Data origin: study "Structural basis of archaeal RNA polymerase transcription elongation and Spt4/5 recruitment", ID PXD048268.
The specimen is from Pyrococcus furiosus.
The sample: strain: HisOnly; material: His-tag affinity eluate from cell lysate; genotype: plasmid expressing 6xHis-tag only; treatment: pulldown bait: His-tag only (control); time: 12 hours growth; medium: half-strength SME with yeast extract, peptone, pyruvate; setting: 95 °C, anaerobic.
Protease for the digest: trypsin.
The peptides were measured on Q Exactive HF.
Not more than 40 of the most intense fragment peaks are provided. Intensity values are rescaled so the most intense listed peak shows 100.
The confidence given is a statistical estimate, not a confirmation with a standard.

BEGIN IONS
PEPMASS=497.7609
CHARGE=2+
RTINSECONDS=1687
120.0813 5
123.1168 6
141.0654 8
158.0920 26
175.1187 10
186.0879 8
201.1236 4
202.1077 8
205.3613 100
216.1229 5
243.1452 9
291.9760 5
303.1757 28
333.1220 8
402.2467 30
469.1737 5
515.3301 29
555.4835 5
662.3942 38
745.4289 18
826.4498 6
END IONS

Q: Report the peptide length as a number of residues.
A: 9 residues in total.

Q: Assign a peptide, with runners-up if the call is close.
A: NAM[Oxidation]FLVGAR [0.99]

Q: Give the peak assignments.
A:
y1	175.1187
y3	303.1757
y4	402.2467
y5	515.3301
y6	662.3942
b2	186.0879
b3	333.1220
a2	158.0920
F immonium	120.0813

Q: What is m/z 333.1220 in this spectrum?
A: m/z 333.1220 is b3: the first 3 residues (NAM), charge 1+.